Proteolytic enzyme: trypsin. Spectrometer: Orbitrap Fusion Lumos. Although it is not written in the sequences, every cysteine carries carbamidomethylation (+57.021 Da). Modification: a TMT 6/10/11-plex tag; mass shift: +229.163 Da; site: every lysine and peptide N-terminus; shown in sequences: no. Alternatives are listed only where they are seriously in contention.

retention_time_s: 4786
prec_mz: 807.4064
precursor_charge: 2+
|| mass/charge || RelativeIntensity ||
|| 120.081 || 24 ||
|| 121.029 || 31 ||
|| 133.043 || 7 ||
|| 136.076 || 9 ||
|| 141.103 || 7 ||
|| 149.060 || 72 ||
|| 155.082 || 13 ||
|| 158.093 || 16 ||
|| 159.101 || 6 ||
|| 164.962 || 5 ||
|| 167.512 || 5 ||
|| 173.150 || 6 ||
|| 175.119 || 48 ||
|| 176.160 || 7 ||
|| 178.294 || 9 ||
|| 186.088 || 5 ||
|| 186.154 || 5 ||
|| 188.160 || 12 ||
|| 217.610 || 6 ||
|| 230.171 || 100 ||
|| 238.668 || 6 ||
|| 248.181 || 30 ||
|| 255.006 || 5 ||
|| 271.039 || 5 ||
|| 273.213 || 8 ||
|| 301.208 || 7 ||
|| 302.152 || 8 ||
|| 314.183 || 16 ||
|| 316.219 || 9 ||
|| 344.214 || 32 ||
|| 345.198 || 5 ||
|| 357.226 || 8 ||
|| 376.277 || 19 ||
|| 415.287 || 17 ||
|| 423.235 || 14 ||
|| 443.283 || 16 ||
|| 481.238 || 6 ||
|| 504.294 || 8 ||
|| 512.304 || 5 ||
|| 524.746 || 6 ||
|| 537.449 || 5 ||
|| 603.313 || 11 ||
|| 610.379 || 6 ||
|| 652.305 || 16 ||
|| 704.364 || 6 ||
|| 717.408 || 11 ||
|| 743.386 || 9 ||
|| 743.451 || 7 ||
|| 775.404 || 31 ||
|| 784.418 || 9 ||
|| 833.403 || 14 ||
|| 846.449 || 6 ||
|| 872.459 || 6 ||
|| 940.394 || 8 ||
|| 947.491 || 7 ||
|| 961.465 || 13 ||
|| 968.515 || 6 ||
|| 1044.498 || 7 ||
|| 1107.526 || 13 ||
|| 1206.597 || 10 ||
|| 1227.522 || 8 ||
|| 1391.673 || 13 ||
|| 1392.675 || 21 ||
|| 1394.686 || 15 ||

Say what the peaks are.
Imm-F at 120.081, Imm-C(cam) at 133.043, y1-NH3 at 158.093, y1 at 175.119, intact tag at 230.171, a1 at 316.219, b1 at 344.214, a2 at 415.287, b2 at 443.283, b3 at 603.313, b4 at 704.364, y7-CH4SO at 717.408, precursor-CH4SO²⁺ at 775.404, b5 at 833.403, y8-CH4SO at 846.449, y9-CH4SO at 947.491, b7 at 961.465, b8-CH4SO at 1044.498, y10-CH4SO at 1107.526, y11-CH4SO at 1206.597

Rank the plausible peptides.
NVCTEAGM[Oxidation]FAIR
Estimated confidence: confident, 99%

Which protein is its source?
26S proteasome regulatory subunit 10B (Psmc6, P62334), residues 345 to 356.

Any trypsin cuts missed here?
Zero missed sites.

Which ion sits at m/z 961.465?
m/z 961.465, ion b7, the first 7 residues (NVCTEAG), charge 1+.

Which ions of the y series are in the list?
y1.